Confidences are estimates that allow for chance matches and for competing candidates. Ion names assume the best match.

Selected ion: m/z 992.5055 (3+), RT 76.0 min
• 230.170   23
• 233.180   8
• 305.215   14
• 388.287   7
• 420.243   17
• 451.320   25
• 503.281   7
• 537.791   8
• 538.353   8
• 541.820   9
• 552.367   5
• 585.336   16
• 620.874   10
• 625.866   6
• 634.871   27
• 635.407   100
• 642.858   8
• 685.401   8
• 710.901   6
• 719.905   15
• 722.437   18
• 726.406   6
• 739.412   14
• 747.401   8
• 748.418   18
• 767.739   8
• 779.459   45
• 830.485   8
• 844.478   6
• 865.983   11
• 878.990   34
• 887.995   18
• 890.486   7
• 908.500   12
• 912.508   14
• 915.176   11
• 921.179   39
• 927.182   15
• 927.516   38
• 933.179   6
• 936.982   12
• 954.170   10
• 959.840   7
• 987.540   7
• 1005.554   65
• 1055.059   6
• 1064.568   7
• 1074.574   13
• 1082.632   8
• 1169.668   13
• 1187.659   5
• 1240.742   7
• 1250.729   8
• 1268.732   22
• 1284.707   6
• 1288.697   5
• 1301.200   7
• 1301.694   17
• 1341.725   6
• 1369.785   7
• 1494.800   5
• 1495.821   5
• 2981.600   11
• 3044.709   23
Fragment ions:
451.320	y1
538.353	y2
635.407	y3
722.437	y4
779.459	y5
908.500	y6
1005.554	y7
503.281	y7(2+)
420.243	b1
1082.632	b4
541.820	b4(2+)
1169.668	b5
585.336	b5(2+)
1268.732	b6
634.871	b6(2+)
1369.785	b7
685.401	b7(2+)
890.486	y6-18
987.540	y7-18
1074.574	y8-98
537.791	y8-98(2+)
1187.659	y9-98
1284.707	y10-98
642.858	y10-98(2+)
1341.725	y11-98
1250.729	b6-18
625.866	b6-18(2+)
719.905	b8-98(2+)
1495.821	b9-98
748.418	b9-98(2+)
936.982	b12-98(2+)
1240.742	a6
959.840	prec-98(3+)
305.215	whole tag
First choice: [TMTpro]-DK[TMTpro]TESVTS[Phospho]GPLS[Phospho]PEGSPSK[TMTpro]
Certainty: 0.99
Modified residues: a TMTpro tag on the N-terminus, a TMTpro tag on K2, phosphorylation on S8, phosphorylation on S12 and a TMTpro tag on K19
Theoretical neutral mass: 2974.4759 Da
Precursor error: +6.3 ppm
Share of listed intensity explained: 59%
Cleavages seen: 12 of 18
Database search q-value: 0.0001
Source protein: Beta-adducin (Add2, Q9QYB8)
Organism: Mus musculus
Observed mass: 2974.495 Da
Order not fixed by the main ion series: K2-E4, S8-S12

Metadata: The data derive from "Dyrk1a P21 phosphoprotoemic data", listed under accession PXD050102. Derived from Mus musculus. Sample details: material: whole brain; time: postnatal day 21; extract: phosphopeptide immunoaffinity enrichment. Digestion: trypsin. Fragmentation: HCD; instrument: Orbitrap Fusion.